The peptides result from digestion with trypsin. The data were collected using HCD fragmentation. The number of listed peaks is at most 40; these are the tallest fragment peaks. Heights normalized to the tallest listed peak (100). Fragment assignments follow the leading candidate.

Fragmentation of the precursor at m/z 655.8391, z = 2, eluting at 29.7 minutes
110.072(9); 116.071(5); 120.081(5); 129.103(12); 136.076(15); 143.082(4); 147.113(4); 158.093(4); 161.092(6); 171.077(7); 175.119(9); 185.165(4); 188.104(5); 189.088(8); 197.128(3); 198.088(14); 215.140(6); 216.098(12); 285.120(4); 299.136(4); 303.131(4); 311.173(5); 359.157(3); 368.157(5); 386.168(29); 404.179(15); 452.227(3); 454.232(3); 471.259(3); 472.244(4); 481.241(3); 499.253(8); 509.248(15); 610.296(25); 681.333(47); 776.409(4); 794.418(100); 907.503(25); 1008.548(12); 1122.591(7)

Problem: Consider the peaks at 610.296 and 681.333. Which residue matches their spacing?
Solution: A gap of 71.037 fits alanine (A), residue mass 71.037.

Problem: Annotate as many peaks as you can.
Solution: immonium Y = 136.076, y1-NH3+ = 158.093, a2+ = 161.092, b2-H2O+ = 171.077, y1+ = 175.119, internal TN-CO = 188.104, b2+ = 189.088, internal TI-H2O = 197.128, internal TN-H2O = 198.088, internal TI = 215.140, internal TN = 216.098, b3-H2O+ = 285.120, b3+ = 303.131, b4-H2O+ = 386.168, b4+ = 404.179, y4+ = 452.227, b5-H2O+ = 499.253, y5+ = 509.248, y6+ = 610.296, y7+ = 681.333, y8-H2O+ = 776.409, y8+ = 794.418, y9+ = 907.503, y10+ = 1008.548, y11+ = 1122.591

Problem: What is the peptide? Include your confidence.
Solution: STNTILATGGYGR
Reliability: 0.99

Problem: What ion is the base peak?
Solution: Ion: y8+. m/z: 794.418. Corresponds to the last 8 residues (LATGGYGR), charge 1+.

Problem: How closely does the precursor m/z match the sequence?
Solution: Theory gives m/z 655.8386; the error is then +0.8 ppm.

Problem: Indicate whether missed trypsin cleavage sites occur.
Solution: The peptide contains none.